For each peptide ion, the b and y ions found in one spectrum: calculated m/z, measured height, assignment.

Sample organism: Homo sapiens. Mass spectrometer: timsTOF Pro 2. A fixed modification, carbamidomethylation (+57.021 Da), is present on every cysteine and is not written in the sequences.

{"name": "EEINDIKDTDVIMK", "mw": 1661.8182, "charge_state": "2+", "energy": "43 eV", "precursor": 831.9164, "msms": [[259.092, 469, "b2"], [278.153, 624, "y2"], [391.237, 1000, "y3"], [486.219, 448, "b4"], [490.306, 433, "y4"], [601.246, 541, "b5"], [706.380, 392, "y6"], [714.330, 583, "b6"], [821.407, 206, "y7"], [842.425, 587, "b7"], [949.502, 804, "y8"], [1058.500, 407, "b9"], [1062.586, 330, "y9"], [1173.527, 237, "b10"], [1177.613, 448, "y10"], [1272.595, 330, "b11"], [1291.656, 278, "y11"], [1385.679, 335, "b12"], [1404.740, 237, "y12"], [1516.720, 361, "b13"]]}

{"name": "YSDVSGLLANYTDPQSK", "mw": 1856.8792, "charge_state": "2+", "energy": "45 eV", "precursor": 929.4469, "msms": [[366.130, 553, "b3"], [459.256, 505, "y4"], [465.198, 389, "b4"], [552.230, 526, "b5"], [574.283, 537, "y5"], [609.251, 221, "b6"], [675.331, 1000, "y6"], [722.336, 521, "b7"], [835.420, 384, "b8"], [838.394, 384, "y7"], [952.437, 858, "y8"], [1020.500, 679, "b10"], [1023.474, 426, "y9"], [1136.558, 147, "y10"], [1249.642, 442, "y11"], [1306.664, 147, "y12"], [1393.696, 242, "y13"]]}

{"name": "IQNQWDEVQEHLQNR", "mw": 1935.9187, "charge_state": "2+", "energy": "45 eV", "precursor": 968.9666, "msms": [[417.220, 825, "y3"], [530.305, 603, "y4"], [667.363, 645, "y5"], [785.358, 385, "b6"], [796.406, 614, "y6"], [914.400, 1000, "b7"], [924.465, 494, "y7"], [1141.527, 205, "b9"], [1267.603, 428, "y10"], [1270.570, 482, "b10"], [1695.783, 783, "y13"]]}

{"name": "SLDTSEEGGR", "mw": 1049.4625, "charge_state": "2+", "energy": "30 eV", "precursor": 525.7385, "msms": [[289.162, 581, "y3"], [418.204, 548, "y4"], [547.247, 807, "y5"], [634.279, 807, "y6"], [735.327, 1000, "y7"], [850.354, 877, "y8"]]}

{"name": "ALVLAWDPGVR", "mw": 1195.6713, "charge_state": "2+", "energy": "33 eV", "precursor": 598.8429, "msms": [[284.197, 458, "b3"], [397.281, 320, "b4"], [428.262, 1000, "y4"], [543.289, 239, "y5"], [729.368, 340, "y6"], [800.405, 526, "y7"], [913.489, 206, "y8"], [1012.557, 360, "y9"]]}

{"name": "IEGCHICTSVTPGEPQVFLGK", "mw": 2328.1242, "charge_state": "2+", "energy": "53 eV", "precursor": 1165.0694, "msms": [[317.218, 586, "y3"], [464.287, 879, "y4"], [597.245, 391, "b5"], [710.329, 644, "b6"], [788.466, 540, "y7"], [870.360, 270, "b7"], [971.407, 569, "b8"], [1071.583, 1000, "y10"], [1157.508, 563, "b10"], [1172.631, 356, "y11"], [1258.555, 178, "b11"], [1271.699, 581, "y12"], [1459.779, 270, "y14"]]}

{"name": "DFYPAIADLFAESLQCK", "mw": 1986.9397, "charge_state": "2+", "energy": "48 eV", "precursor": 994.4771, "msms": [[263.103, 991, "b2"], [307.143, 668, "y2"], [426.166, 553, "b3"], [435.202, 416, "y3"], [523.219, 562, "b4"], [548.286, 385, "y4"], [594.256, 836, "b5"], [635.318, 1000, "y5"], [707.340, 664, "b6"], [764.361, 920, "y6"], [778.377, 389, "b7"], [835.398, 606, "y7"], [893.404, 336, "b8"], [982.466, 828, "y8"], [1006.488, 199, "b9"], [1095.550, 659, "y9"], [1210.577, 159, "y10"], [1281.614, 752, "y11"], [1394.698, 208, "y12"], [1562.788, 164, "y14"]]}

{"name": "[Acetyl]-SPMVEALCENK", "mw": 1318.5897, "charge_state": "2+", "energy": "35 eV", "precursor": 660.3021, "msms": [[227.103, 424, "b2"], [358.143, 417, "b3"], [457.212, 216, "b4"], [586.254, 599, "b5"], [663.313, 246, "y5"], [734.350, 1000, "y6"], [962.461, 599, "y8"], [1093.502, 284, "y9"]]}

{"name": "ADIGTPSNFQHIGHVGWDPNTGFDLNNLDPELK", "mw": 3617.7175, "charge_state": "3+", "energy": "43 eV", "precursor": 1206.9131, "msms": [[300.155, 624, "b3"], [458.225, 431, "b5"], [486.292, 520, "y4"], [787.889, 777, "b15^2"], [966.953, 1000, "b18^2"], [1170.600, 366, "y10"], [1281.622, 272, "b12"], [1475.738, 287, "y13"]]}

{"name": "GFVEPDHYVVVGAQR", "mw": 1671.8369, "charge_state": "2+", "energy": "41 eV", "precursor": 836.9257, "msms": [[205.097, 293, "b2"], [303.178, 193, "y2"], [304.166, 652, "b3"], [374.215, 264, "y3"], [431.236, 774, "y4"], [433.208, 503, "b4"], [530.305, 799, "y5"], [629.373, 552, "y6"], [728.441, 837, "y7"], [782.347, 326, "b7"], [891.505, 1000, "y8"], [945.410, 465, "b8"], [1028.564, 380, "y9"], [1044.479, 163, "b9"], [1143.547, 152, "b10"], [1143.591, 269, "y10"], [1240.643, 671, "y11"], [1242.615, 27, "b11"], [1299.637, 332, "b12"], [1369.686, 296, "y12"], [1370.674, 109, "b13"]]}

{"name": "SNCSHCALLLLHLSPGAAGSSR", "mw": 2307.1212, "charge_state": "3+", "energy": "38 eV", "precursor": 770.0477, "msms": [[395.196, 503, "y9^2"], [520.268, 354, "y11^2"], [522.224, 512, "b9^2"], [586.204, 207, "b5"], [635.308, 387, "b11^2"], [702.353, 229, "y8"], [703.837, 308, "b12^2"], [760.379, 1000, "b13^2"], [789.385, 226, "y9"], [930.356, 555, "b8"], [974.015, 162, "y19^2"], [1039.528, 171, "y11"], [1269.608, 30, "b11"]]}

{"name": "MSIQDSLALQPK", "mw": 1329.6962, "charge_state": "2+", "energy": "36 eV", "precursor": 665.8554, "msms": [[244.166, 685, "y2"], [372.224, 785, "y3"], [485.308, 685, "y4"], [556.345, 542, "y5"], [662.281, 1000, "b6"], [669.429, 525, "y6"], [756.461, 768, "y7"], [846.403, 254, "b8"], [871.488, 696, "y8"], [999.547, 547, "y9"], [1112.631, 376, "y10"], [1199.663, 437, "y11"]]}

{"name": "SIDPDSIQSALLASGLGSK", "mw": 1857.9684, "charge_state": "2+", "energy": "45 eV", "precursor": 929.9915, "msms": [[234.145, 386, "y2"], [291.166, 446, "y3"], [316.150, 1000, "b3"], [461.272, 886, "y5"], [528.230, 400, "b5"], [548.304, 486, "y6"], [615.262, 932, "b6"], [619.341, 386, "y7"], [728.346, 327, "b7"], [732.425, 555, "y8"], [845.509, 364, "y9"], [916.546, 336, "y10"], [943.437, 255, "b9"], [1003.578, 377, "y11"], [1014.474, 264, "b10"], [1131.637, 391, "y12"], [1244.721, 418, "y13"], [1311.679, 241, "b13"]]}